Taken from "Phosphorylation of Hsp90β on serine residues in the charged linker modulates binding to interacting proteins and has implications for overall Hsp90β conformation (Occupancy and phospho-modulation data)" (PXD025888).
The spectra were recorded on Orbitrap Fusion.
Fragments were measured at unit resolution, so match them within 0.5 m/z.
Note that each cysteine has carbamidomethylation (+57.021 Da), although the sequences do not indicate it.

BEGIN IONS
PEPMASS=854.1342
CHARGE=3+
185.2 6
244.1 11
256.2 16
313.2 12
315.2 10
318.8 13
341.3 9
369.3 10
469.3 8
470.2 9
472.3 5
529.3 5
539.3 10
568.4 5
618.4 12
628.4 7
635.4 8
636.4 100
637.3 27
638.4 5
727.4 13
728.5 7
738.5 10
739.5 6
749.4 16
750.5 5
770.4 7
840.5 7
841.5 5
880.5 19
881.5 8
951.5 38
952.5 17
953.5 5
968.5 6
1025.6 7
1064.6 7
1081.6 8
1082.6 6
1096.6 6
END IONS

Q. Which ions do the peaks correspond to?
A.
ion	m/z
y1	185.2
y2	313.2
y4	539.3
y5	636.4
y5^2	318.8
y6	749.4
y7	880.5
y8	951.5
y9	1064.6
y19^2	1096.6
b3	256.2
b4	369.3
b6	628.4
b7	727.4
b8	840.5
b9	968.5
b10	1081.6
a4	341.3
a5	472.3
b12-18^2 or y5-18	618.4
y5 isotope	637.3
b7 isotope	728.5
y6 isotope	750.5
y7 isotope	881.5
y8 isotope	952.5
b10 isotope	1082.6

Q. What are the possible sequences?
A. {"AALIMQVLQLTADQIAMLPPEQR[Label:13C(6)15N(4)]": "99%"}

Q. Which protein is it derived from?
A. Cleavage stimulation factor subunit 2 (CSTF2, P33240), residues 538 to 560; the same sequence is also encoded elsewhere (other genes: 1).

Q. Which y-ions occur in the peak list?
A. y1, y2, y4, y5, y6, y7, y8, y9 and y19.